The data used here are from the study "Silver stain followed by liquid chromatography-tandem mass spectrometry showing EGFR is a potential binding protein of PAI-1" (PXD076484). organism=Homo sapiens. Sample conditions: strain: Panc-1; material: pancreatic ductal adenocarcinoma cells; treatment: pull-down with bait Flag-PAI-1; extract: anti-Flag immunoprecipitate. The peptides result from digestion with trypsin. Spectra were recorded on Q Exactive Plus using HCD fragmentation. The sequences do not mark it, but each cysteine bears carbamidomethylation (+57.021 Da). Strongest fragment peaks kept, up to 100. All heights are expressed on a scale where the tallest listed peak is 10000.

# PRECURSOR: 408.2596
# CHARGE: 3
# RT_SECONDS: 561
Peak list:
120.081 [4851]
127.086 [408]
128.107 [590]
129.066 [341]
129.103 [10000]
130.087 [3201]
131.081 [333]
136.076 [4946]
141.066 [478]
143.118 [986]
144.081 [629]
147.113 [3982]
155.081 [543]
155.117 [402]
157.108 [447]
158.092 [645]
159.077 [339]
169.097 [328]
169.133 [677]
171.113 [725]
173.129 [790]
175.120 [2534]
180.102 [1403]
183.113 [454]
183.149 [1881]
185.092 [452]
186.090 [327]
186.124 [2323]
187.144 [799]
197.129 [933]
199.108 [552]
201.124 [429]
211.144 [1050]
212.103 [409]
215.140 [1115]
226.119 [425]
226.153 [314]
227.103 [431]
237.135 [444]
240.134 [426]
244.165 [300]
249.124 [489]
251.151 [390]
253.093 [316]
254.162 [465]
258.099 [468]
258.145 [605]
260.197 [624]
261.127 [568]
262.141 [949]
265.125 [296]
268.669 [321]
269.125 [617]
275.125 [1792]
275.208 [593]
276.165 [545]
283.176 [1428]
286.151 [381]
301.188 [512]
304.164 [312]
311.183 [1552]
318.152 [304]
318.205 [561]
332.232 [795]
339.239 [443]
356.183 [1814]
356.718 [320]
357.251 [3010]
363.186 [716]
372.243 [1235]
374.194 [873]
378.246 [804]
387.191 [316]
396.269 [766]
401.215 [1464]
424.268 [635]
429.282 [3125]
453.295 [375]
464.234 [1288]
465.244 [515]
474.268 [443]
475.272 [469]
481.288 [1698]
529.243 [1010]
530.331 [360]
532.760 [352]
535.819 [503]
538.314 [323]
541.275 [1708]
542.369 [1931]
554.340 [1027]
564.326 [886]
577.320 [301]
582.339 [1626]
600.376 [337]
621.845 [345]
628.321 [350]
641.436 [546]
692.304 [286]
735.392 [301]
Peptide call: RPGIGTVGKPIK, probability 99%
Molecular formula: C55H99N17O14
Monoisotopic mass: 1221.7557 Da
Mass error: +1.0 ppm
Explained intensity: 36%
Bonds covered: 9 of 11
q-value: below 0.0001
Organism: Homo sapiens
Stretches of unproven order: R1-P2, G8-K9
What each peak is: y1-18 at 129.103, y1-17 at 130.087, y1 at 147.113, b2-17 at 237.135, internal GTV-18 at 240.134, b2 at 254.162, internal GTV at 258.145, y2 at 260.197, internal GKP at 283.176, b3 at 311.183, y3-18 at 339.239, y3 at 357.251, a4 at 396.269, b4 at 424.268, a5 at 453.295, b5 at 481.288, y5 at 542.369, a6 at 554.340, b6-18 at 564.326, b6 at 582.339, y6 at 641.436